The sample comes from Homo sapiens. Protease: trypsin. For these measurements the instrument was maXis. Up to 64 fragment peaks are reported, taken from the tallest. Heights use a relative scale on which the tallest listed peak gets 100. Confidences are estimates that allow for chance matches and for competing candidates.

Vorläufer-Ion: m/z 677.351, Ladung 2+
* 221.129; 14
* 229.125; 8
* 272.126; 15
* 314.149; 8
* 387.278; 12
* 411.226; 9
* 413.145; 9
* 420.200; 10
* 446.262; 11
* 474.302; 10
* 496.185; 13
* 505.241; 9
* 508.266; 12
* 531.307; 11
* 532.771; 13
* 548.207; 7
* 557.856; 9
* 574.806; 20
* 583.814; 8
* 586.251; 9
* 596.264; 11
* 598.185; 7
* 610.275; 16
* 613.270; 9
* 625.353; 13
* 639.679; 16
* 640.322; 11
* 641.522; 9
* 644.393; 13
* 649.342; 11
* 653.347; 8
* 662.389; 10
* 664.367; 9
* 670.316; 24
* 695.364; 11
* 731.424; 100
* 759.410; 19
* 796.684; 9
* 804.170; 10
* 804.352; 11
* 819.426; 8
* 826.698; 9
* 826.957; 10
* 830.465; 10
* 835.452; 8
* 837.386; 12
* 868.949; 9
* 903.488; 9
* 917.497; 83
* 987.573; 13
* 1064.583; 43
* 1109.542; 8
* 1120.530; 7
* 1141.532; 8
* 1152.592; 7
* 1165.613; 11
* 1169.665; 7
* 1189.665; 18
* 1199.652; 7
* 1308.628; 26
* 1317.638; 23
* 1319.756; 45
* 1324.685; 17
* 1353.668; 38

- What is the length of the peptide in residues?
  Its length is 11 residues.

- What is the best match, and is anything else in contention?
  STTFWAWSVLR (0.99)

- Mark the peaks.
  731.424 is y6+; 917.497 is y7+; 1064.583 is y8+; 574.806 is y9-NH3++; 272.126 is b3-H2O+; 387.278 is y3+; 1165.613 is y9+; 474.302 is y4+

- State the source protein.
  Immunoglobulin delta heavy chain (P0DOX3), residues 460 to 470 (shared; other genes: 1).